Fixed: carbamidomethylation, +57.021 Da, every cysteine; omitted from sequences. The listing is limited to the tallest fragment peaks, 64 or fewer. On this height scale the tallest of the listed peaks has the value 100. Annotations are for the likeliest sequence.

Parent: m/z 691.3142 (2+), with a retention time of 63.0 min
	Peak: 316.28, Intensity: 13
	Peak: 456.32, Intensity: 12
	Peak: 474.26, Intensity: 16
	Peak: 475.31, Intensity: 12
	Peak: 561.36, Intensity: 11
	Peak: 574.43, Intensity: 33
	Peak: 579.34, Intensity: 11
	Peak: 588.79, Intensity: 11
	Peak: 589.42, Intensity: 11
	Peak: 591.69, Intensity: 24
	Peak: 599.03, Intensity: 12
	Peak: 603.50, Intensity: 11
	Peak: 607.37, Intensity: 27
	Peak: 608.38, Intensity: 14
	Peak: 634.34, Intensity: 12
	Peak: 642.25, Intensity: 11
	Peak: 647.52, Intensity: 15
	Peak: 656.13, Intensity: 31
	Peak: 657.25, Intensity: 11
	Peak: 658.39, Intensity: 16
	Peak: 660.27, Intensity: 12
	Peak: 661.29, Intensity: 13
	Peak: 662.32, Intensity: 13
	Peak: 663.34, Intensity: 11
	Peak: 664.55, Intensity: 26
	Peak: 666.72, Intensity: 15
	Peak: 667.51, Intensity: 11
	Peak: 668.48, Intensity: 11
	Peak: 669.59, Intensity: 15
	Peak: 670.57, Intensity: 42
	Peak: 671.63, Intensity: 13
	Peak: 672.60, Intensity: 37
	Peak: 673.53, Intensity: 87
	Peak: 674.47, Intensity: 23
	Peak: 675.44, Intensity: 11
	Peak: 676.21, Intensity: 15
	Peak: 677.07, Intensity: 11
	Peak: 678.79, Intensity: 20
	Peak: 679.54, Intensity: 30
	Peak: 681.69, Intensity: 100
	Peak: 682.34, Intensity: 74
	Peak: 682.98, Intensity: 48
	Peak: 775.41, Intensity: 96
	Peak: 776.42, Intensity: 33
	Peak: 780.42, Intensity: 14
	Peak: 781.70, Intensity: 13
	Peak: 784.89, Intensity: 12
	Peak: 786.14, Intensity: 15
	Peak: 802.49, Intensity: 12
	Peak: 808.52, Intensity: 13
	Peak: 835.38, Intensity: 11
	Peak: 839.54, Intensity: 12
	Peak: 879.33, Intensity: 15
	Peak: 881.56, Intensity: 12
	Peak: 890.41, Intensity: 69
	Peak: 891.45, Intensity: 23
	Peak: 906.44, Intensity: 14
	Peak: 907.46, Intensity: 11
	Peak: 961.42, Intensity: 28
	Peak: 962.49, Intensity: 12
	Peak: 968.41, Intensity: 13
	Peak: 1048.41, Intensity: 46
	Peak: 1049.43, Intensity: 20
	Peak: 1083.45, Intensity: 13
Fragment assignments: 775.41 [y7] | 890.41 [y8] | 961.42 [y9] | 1048.41 [y10] | 574.43 [y11²⁺] | 607.37 [b6] | 661.29 [y6-NH3] | 316.28 [b3-H2O] | 474.26 [b5-H2O] | 682.34 [precursor-H2O²⁺] | 608.38 [b6+i] | 776.42 [y7+i] | 891.45 [y8+i] | 962.49 [y9+i] | 1049.43 [y10+i]
Candidates, best first:
  FSVSADPEDATSR (very strong, 99%)
PTMs: none
Formula: C57H88N16O24
Calculated mass: 1380.6157 Da
Error: -1.4 ppm
Cleavages seen: 5 of 12
Observed mass: 1380.614 Da
Residues whose order the peaks leave open: F1-S2, P7-R13

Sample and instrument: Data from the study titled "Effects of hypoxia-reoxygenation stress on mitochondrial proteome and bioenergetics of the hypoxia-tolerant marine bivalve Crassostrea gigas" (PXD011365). The specimen is from Magallana gigas. Peptides were produced with trypsin as the protease. MS2 fragmentation method: CID. Expect fragment mass errors of up to 0.5 m/z.